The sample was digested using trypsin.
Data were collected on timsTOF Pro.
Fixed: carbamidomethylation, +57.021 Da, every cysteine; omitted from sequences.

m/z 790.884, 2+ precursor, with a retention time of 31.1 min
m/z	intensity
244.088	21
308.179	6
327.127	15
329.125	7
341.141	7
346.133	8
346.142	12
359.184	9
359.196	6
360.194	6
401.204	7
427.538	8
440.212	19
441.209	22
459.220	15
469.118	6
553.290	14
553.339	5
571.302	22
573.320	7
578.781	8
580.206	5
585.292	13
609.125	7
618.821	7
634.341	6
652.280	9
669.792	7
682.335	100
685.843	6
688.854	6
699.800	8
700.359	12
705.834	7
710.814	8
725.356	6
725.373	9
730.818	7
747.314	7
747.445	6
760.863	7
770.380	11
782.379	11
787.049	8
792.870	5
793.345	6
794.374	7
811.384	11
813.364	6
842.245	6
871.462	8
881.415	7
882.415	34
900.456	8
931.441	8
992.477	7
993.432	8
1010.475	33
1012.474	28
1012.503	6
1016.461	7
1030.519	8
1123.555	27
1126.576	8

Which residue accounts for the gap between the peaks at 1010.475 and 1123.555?
The gap equals 113.080 and corresponds to leucine or isoleucine (L/I), which has a residue mass of 113.084.

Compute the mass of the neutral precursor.
1579.753 Da. Working: subtract the proton mass 1.00728 from the m/z, then multiply by 2.

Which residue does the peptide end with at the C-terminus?
K, that is, lysine.

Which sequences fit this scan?
DQTLLQAEPPEPDK 0.99

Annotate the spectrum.
359.196 y3; 585.292 y5; 682.335 y6; 811.384 y7; 882.415 y8; 1010.475 y9; 1123.555 y10; 618.821 y11(2+); 244.088 b2; 571.302 b5; 992.477 y9-H2O; 993.432 y9-NH3; 327.127 b3-H2O; 440.212 b4-H2O; 553.290 b5-H2O; 881.415 b8-H2O; 782.379 precursor-NH3(2+)

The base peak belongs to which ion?
m/z 682.335 is identified as y6, representing the last 6 residues (PPEPDK), charge 1+.

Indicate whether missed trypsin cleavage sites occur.
No, none.

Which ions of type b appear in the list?
b2 and b5.

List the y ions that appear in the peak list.
y3, y5, y6, y7, y8, y9, y10 and y11.